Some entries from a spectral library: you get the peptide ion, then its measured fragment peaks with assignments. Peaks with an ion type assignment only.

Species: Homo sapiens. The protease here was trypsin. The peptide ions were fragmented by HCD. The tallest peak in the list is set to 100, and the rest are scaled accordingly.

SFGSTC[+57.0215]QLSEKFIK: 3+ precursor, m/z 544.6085
> "101.07","7" [imm Q]
> "102.06","6" [imm E]
> "120.08","64" [imm F]
> "129.10","31" [y1-H2O]
> "130.09","8" [y1-NH3]
> "133.04","5" [imm C(cam)]
> "147.11","14" [y1]
> "207.11","100" [a2]
> "235.11","15" [b2]
> "260.20","4" [y2]
> "407.27","4" [y3]
> "576.81","7" [y9^2]
> "627.33","6" [y10^2]
> "670.85","5" [y11^2]
> "690.35","6" [y12-H2O^2]
> "699.36","33" [y12^2]
> "751.44","10" [y6]
> "864.52","8" [y7]
Assignment confidence: very high

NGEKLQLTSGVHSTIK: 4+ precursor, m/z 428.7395
> "110.07","14" [imm H]
> "129.10","60" [y1-H2O]
> "130.09","28" [y1-NH3]
> "147.11","45" [y1]
> "293.17","20" [y5^2]
> "371.22","25" [y7^2]
> "405.73","13" [y8-H2O^2]
> "414.73","79" [y8^2]
> "448.28","23" [y4]
> "456.25","15" [y9-H2O^2]
> "465.26","100" [y9^2]
> "512.79","13" [y10-H2O^2]
> "521.80","28" [y10^2]
> "533.31","21" [y15^3]
> "577.32","29" [y11-NH3^2]
> "585.34","45" [y5]
> "633.36","17" [y12-H2O^2]
> "741.43","28" [y7]
> "828.46","37" [y8]
> "929.51","14" [y9]
Assignment confidence: very high

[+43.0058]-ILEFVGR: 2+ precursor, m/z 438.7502
> "112.09","1" [imm R-NH3]
> "120.08","4" [imm F]
> "129.10","100" [a1]
> "157.10","57" [b1]
> "157.11","2" [y1-H2O]
> "158.09","4" [y1-NH3]
> "175.12","21" [y1]
> "215.11","9" [y2-NH3]
> "215.14","11" [int(LE-CO)]
> "232.14","18" [y2]
> "243.13","14" [int(LE)]
> "249.12","2" [int(EF-CO)]
> "259.11","2" [int(EF-H2O)]
> "270.18","18" [b2]
> "277.12","5" [int(EF)]
> "314.18","3" [y3-NH3]
> "331.21","20" [y3]
> "390.20","4" [int(LEF)]
> "399.22","3" [b3]
> "478.28","85" [y4]
> "589.31","15" [y5-H2O]
> "607.32","84" [y5]
> "720.40","66" [y6]
Assignment confidence: very high

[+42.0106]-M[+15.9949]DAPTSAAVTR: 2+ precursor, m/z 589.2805
> "162.06","30" [a1]
> "171.11","8" [int(AV)]
> "175.12","7" [y1]
> "199.11","6" [int(PT)]
> "276.17","5" [y2]
> "277.09","14" [a2]
> "305.08","53" [b2]
> "357.18","2" [int(APTS)]
> "375.24","8" [y3]
> "376.12","15" [b3]
> "401.73","33" [y8^2]
> "437.25","2" [y9^2]
> "446.27","16" [y4]
> "517.31","13" [y5]
> "604.34","29" [y6]
> "705.39","29" [y7]
> "784.43","5" [y8-H2O]
> "802.44","100" [y8]
> "873.48","24" [y9]
> "988.51","14" [y10]
Assignment confidence: very high